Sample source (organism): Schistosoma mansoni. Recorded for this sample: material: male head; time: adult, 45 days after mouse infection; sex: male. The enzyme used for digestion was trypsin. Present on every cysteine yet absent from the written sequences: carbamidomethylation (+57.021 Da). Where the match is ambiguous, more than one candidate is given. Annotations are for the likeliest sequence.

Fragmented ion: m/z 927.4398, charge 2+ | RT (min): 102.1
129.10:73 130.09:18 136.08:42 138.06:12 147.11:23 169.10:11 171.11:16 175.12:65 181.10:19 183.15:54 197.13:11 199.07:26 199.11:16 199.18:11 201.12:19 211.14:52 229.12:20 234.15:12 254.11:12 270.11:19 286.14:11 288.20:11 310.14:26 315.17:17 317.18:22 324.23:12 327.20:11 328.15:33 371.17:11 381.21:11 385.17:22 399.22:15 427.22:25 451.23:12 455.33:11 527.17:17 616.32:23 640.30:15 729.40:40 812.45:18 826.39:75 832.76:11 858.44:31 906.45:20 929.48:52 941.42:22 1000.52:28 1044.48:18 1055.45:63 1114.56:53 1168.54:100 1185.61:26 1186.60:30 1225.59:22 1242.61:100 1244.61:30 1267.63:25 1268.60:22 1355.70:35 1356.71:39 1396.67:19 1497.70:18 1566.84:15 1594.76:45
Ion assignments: 175.12 y1; 640.30 y5; 826.39 y6; 941.42 y7; 1055.45 y8; 1168.54 y9; 1396.67 y11; 1497.70 y12; 1594.76 y13; 310.14 internal PTE-H2O; 327.20 internal VLN; 328.15 internal PTE; 427.22 internal PTEV; 136.08 imm Y
Best match: KMPTEVLNDWSYNTR (confidence 90%)
Molecular formula: C81H124N22O26S | Monoisotopic mass: 1852.8778 Da | Share of listed intensity explained: 31% | Organism: Schistosoma mansoni | Residues the ladder does not order: K1-M2, E5-V6, S11-T14